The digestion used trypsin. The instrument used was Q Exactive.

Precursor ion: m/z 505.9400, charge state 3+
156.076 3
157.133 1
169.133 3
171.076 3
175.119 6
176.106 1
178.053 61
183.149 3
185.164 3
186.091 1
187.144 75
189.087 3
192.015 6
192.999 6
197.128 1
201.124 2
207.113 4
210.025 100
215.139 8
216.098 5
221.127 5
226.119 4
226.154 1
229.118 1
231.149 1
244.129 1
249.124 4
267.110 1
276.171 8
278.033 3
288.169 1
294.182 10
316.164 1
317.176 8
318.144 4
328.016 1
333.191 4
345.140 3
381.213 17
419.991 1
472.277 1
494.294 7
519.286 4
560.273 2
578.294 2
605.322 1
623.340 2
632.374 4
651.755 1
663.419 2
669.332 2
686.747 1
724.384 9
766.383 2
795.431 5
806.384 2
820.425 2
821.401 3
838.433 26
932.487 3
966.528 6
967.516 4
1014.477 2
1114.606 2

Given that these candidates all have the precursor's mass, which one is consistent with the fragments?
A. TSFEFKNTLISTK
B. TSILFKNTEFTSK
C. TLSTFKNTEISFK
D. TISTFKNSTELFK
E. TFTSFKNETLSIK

C, TLSTFKNTEISFK. For the b and y ions, the match counts are 1 for A, 1 for B, 8 for C, 5 for D and 1 for E.

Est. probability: 0.99
Fragment assignments: a2 187.14, b2-H2O 197.13, b2 215.14, y2-H2O 276.17, y2 294.18, int NTE 345.14, y3 381.21, y4 494.29, y5-H2O 605.32, y5 623.34, y6 724.38, y7-H2O 820.43, y7-NH3 821.40, y7 838.43, y8 966.53